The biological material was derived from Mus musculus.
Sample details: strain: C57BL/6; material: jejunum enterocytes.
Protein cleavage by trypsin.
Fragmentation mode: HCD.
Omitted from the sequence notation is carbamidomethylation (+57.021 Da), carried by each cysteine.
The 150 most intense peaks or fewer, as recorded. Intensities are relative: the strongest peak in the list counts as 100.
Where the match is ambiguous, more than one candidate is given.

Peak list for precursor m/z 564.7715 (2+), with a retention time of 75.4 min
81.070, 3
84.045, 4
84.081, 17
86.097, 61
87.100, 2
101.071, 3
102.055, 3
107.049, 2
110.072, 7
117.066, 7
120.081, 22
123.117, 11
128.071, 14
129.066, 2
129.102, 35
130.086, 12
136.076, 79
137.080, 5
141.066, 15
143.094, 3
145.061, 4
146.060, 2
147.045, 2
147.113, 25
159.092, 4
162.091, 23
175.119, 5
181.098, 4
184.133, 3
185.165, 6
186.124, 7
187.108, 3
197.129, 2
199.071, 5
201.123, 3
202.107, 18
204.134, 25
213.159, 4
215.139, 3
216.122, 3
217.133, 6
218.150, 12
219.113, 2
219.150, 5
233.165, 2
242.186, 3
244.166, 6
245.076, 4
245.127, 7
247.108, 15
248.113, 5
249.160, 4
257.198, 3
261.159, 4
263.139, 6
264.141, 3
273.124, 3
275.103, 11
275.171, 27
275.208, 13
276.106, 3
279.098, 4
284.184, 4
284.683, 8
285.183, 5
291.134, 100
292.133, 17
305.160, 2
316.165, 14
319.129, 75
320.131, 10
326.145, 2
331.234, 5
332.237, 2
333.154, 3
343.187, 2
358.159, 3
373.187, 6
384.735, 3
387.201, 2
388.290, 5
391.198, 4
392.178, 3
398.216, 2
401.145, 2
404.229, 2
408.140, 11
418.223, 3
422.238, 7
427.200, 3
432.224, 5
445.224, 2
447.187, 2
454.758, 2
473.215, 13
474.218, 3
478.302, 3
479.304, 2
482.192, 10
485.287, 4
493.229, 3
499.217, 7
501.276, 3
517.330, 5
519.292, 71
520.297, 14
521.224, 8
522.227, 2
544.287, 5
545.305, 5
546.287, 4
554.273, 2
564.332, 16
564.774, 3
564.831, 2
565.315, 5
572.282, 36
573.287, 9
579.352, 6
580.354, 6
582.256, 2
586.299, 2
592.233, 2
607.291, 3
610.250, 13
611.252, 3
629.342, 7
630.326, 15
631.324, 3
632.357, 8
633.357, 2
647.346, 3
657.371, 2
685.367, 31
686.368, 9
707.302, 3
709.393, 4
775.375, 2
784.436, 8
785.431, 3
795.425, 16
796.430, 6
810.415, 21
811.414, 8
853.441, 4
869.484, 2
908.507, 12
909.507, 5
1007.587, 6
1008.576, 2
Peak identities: 147.113 (y1 +K), 204.134 (y2 +G), 275.171 (y3 +A), 422.238 (y4 +F), 519.292 (y5 +P), 647.346 (y6 +Q), 810.415 (y7 +Y), 319.129 (b2 +(+26.02)-YE), 482.192 (b3 +Y), 610.250 (b4 +Q), 707.302 (b5 +P), 129.102 (y1-H2O), 130.086 (y1-NH3), 186.124 (y2-H2O), 187.108 (y2-NH3), 404.229 (y4-H2O), 630.326 (y6-NH3), 162.091 (a1), 291.134 (a2), 582.256 (a4), 564.774 (p^2), 129.066 (internal AG), 217.133 (internal PF-CO), 219.113 (internal FA), 245.127 (internal PF), 316.165 (internal PFA), 373.187 (internal QPF), 84.045 (immonium E-H2O), 84.081 (immonium K-NH3), 101.071 (immonium Q), 102.055 (immonium E), 120.081 (immonium F), 136.076 (immonium Y), 137.080 (immonium Y isotope), 320.131 (b2 isotope), 520.297 (y5 isotope), 611.252 (b4 isotope), 631.324 (y6-NH3 isotope), 811.414 (y7 isotope)
Candidates, best first:
1) (+26.02)-YEYQPFAGK, 0.90
Modified residues: an acetaldehyde adduct on the N-terminus; Calculated monoisotopic mass: 1127.5288 Da; Intensity explained: 50%; Protein match: WD repeat-containing protein 1 (Wdr1, O88342); Position in protein: 96-104; Order taken from the database: Y1-E2